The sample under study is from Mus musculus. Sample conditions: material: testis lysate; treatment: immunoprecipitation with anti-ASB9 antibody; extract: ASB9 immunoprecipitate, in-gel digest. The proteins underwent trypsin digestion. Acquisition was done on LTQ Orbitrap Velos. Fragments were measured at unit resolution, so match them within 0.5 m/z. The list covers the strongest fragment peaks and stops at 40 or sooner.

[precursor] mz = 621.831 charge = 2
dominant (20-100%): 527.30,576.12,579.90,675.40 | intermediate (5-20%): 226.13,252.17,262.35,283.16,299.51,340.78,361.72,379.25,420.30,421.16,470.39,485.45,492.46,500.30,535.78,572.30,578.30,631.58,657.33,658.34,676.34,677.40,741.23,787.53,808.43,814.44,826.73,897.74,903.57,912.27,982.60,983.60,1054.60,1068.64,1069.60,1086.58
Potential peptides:
  ATAPARPASTSGR (99%)
PTMs: none
Elemental formula: C50H87N19O18
Calculated monoisotopic mass: 1241.6476 Da
Explained intensity: 43%
Bonds covered: 6 of 12
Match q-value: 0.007
Organism: Mus musculus
Measured neutral mass: 1241.647 Da
Peak labels: 226.13 (b3-H2O), 420.30 (y4), 500.30 (y10^2), 535.78 (y11^2), 578.30 (y6), 657.33 (y7-H2O), 658.34 (y7-NH3), 675.40 (y7), 676.34 (y7 13C), 814.44 (y8-NH3), 982.60 (y10-NH3), 983.60 (y10-NH3 13C), 1068.64 (b12)